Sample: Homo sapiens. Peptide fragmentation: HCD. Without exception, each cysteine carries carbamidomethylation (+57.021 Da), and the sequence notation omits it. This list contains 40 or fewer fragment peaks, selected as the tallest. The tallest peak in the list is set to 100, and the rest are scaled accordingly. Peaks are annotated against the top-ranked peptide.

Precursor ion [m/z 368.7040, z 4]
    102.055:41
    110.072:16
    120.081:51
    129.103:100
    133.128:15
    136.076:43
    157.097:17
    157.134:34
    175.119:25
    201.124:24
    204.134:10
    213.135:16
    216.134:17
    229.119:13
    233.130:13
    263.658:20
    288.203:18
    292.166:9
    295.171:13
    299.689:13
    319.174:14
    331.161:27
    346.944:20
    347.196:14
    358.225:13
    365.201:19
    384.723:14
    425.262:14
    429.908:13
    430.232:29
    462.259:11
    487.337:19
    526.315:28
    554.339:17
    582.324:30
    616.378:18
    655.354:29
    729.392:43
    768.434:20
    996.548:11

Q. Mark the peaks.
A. 175.119 y1 +R; 288.203 y2 +L; 425.262 y3 +H; 213.135 y3(2+); 526.315 y4 +T; 263.658 y4(2+); 655.354 y5 +E; 768.434 y6 +L; 384.723 y6(2+); 996.548 y8 +DI; 429.908 y10(3+) +YK; 462.259 y11(3+) +P; 346.944 y11(4+); 319.174 y5-18(2+); 157.097 a2; 102.055 E immonium; 110.072 H immonium; 136.076 Y immonium; 347.196 y11(4+) isotope

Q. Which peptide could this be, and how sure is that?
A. SPYKDILETHLR - 99%